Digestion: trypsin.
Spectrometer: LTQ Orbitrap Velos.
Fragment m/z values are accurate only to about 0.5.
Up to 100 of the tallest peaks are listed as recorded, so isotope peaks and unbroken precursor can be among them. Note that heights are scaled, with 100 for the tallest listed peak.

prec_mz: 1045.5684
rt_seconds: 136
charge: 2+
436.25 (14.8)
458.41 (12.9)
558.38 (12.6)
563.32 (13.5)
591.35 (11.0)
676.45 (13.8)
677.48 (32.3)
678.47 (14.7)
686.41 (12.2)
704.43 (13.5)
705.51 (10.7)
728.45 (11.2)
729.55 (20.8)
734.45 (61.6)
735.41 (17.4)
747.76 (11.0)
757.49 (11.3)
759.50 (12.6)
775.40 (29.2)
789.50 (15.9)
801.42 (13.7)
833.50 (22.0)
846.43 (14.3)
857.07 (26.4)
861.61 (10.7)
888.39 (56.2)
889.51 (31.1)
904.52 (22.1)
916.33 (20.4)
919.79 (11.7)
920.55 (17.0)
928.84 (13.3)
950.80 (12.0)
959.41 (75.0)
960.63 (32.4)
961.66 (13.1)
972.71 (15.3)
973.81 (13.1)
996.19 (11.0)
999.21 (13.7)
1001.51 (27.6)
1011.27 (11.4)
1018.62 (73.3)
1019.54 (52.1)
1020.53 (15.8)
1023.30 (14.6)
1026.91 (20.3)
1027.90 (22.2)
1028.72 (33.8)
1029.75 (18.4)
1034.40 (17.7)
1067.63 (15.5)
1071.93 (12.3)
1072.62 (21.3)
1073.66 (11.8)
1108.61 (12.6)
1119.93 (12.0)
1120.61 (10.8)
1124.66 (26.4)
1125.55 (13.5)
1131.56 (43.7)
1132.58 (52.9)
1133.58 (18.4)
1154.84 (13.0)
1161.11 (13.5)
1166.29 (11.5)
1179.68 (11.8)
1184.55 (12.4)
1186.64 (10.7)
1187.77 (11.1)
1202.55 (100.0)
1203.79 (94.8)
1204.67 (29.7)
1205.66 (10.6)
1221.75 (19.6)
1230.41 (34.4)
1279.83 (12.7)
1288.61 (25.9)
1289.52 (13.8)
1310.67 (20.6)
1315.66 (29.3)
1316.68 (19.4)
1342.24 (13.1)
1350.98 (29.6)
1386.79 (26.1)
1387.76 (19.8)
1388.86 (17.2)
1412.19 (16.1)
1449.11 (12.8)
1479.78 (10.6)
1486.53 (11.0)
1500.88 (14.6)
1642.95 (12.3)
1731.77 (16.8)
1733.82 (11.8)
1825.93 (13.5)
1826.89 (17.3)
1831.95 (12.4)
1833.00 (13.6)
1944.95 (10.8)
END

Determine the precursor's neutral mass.
2089.122 Da; that is (m/z − 1.00728) times 2.

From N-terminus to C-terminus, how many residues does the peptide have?
Number of residues: 20.

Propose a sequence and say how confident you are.
VAEAGYIAIALNDTTEVVIK 0.99

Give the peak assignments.
458.41 [y4+] | 789.50 [y7+ +TTE] | 904.52 [y8+ +D] | 1018.62 [y9+ +N] | 1131.56 [y10+ +L] | 1202.55 [y11+ +A] | 1315.66 [y12+ +I] | 1386.79 [y13+ +A] | 996.19 [y19++] | 591.35 [b6+] | 704.43 [b7+ +I] | 775.40 [b8+ +A] | 888.39 [b9+ +I] | 959.41 [b10+ +A] | 1072.62 [b11+ +L] | 1186.64 [b12+ +N] | 1731.77 [b17+] | 1184.55 [y11-H2O+] | 563.32 [a6+] | 889.51 [b9+ 13C] | 1019.54 [y9+ 13C] | 1073.66 [b11+ 13C] | 1316.68 [y12+ 13C] | 1387.76 [y13+ 13C]

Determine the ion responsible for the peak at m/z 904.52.
You are looking at y8+ at m/z 904.52, which corresponds to the last 8 residues (DTTEVVIK), charge 1+.